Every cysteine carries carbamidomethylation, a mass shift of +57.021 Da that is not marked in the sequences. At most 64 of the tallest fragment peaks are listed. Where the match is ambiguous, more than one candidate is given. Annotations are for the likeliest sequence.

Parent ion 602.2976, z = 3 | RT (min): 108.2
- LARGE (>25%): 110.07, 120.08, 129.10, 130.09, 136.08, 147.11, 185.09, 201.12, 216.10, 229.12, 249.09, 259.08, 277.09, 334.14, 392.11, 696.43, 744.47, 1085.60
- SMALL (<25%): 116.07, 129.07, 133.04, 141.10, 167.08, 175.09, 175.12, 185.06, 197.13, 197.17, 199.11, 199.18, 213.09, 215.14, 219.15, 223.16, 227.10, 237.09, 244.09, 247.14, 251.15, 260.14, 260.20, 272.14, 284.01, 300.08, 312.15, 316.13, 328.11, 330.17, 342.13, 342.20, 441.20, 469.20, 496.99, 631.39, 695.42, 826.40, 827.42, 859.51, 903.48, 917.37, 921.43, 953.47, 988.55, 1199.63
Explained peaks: 129.10 [y1-H2O] | 1085.60 [y9] | 147.11 [y1] | 249.09 [a2] | 130.09 [y1-NH3] | 277.09 [b2] | 392.11 [b3] | 259.08 [b2-H2O] | 744.47 [y6] | 213.09 [b2-CH4SO] | 859.51 [y7] | 260.20 [y2] | 328.11 [b3-CH4SO] | 441.20 [b4-CH4SO] | 1199.63 [y10] | 330.17 [int DLT] | 342.13 [int PED] | 631.39 [y5] | 312.15 [int DLT-H2O] | 988.55 [y8]
Potential peptides:
1. M(+15.99)EDLTNPEDIRTNIK (prob. 99%)
Mods: oxidation on M1
Formula: C74H125N21O29S
Mass error: +2.0 ppm
Explained intensity: 45%
Bonds covered: 10 of 14
Protein match: Ribosome biogenesis protein BMS1 homolog (BMS1, Q14692)
Organism: Homo sapiens
Residues the ladder does not order: M1-E2, L4-T5, R11-N13

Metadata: Taxon: Homo sapiens. Sample conditions: strain: HEK293T; material: cells; method: Q Exactive, data-dependent MS/MS. Digestion was done with trypsin. The experiment used HCD for fragmentation.